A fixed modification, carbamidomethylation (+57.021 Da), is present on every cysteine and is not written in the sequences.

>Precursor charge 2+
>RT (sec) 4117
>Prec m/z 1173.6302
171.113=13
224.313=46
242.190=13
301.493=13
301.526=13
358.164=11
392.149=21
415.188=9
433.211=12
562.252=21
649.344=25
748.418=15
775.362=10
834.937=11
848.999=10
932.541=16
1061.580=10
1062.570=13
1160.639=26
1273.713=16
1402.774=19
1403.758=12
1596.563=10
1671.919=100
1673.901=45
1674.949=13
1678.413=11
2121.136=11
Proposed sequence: AVFDELPTAELVEALVGGMTKR
Chance of being right: 0.99
Modified residues: none
Elemental formula: C104H172N26O33S
Calculated mass: 2345.2301 Da
Precursor mass error: +6.7 ppm
Intensity explained: 56%
Backbone bonds with an ion: 11 of 21
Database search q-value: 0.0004
Neutral mass: 2345.246 Da
Stretches of unproven order: A1-V2, F3-D4, P7-A9, A14-L15, G17-R22
Annotation:
ion	m/z
y_6	649.34
y_7	748.42
y_9	932.54
y_10	1061.58
y_11	1160.64
y_12	1273.71
y_13	1402.77
y_16	1671.92
b_2	171.11
b_4	433.21
b_5	562.25
int(DEL)	358.16
int(FDE)	392.15

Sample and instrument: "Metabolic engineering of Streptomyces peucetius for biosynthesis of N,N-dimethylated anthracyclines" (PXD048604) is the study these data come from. Taxonomy: Streptomyces peucetius subsp. caesius. The protease used was trypsin. Acquisition details: instrument Q Exactive HF, fragmentation HCD.